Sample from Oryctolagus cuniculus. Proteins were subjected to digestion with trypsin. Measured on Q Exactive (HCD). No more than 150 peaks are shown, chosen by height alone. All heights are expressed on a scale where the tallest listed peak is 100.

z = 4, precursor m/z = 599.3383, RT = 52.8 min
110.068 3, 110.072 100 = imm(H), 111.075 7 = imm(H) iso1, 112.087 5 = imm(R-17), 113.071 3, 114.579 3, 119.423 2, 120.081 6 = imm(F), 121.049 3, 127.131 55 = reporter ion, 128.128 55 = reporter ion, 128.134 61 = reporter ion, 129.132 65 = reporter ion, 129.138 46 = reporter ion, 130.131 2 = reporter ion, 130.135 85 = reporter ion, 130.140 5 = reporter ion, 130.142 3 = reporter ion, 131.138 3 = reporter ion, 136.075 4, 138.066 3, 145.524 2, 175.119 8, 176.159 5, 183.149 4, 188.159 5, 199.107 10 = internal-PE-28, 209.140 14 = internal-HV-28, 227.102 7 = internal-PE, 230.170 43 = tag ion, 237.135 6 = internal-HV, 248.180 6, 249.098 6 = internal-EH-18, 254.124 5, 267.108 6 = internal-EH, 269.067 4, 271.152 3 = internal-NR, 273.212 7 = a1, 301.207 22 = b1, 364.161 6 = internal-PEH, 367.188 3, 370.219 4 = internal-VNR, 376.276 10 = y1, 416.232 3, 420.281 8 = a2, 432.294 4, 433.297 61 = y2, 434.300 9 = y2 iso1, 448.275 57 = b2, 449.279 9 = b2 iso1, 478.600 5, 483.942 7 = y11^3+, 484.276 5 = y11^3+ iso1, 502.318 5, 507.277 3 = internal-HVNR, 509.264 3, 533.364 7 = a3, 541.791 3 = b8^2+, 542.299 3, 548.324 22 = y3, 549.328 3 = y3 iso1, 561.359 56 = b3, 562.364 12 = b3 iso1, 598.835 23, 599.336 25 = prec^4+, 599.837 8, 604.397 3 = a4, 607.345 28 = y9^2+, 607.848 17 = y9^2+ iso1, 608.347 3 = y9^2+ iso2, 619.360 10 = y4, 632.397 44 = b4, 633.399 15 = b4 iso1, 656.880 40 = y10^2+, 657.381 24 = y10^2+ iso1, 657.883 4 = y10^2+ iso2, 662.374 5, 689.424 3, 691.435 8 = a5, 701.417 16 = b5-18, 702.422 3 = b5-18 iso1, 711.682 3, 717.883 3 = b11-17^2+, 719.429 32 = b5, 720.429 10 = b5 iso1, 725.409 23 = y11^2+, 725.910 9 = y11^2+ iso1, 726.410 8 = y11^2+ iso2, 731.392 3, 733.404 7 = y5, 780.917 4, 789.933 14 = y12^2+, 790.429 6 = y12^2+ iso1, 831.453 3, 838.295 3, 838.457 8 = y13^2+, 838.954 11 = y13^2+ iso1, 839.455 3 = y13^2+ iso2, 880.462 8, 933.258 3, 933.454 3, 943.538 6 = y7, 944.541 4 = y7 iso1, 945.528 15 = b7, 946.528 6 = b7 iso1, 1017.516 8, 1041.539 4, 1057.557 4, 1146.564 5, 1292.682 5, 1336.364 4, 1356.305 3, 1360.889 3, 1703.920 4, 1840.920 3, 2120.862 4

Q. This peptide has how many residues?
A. The peptide is 18 residues long.

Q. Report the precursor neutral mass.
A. In daltons, 2393.324, from (m/z − 1.00728) × 4.

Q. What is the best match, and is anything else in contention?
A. [TMT6plex]-AFLASPEHVNRPINAN[Deamidated]GK[TMT6plex], 0.99

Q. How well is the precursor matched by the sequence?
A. theoretical_mz=599.3378; error=+0.8 ppm.

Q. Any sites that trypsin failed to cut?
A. Count: 0.

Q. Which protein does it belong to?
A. glutathione transferase (GSTP1, G1U9R0), residues 418 to 435.